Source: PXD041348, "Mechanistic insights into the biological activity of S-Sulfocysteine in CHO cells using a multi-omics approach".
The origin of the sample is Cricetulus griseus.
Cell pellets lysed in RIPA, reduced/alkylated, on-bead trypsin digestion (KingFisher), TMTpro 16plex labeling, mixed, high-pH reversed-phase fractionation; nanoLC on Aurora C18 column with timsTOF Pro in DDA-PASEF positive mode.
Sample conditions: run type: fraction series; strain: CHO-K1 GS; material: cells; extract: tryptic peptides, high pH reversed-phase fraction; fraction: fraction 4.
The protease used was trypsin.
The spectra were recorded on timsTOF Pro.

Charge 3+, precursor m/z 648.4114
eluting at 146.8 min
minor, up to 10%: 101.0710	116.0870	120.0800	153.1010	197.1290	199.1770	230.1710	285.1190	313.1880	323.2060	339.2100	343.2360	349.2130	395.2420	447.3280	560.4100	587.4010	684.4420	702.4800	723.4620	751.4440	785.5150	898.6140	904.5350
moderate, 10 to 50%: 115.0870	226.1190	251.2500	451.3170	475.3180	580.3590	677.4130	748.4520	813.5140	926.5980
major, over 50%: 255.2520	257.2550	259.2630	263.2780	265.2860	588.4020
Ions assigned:
- y1+, 451.3170
- y2+, 580.3590
- y3+, 677.4130
- y3++, 339.2100
- y4+, 748.4520
- y6+, 904.5350
- b2+, 475.3180
- b3+, 588.4020
- b5+, 813.5140
- b6+, 926.5980
- a2+, 447.3280
- a3+, 560.4100
- a5+, 785.5150
- imm. Q, 101.0710
Putative peptide: [TMTpro]-GLIPQLIGVAPEK[TMTpro]
Certainty: 0.60
Next best: [TMTpro]-GLLPQLLGVAPEK[TMTpro], probability 0.35
These differ only by I and L, which have the same mass.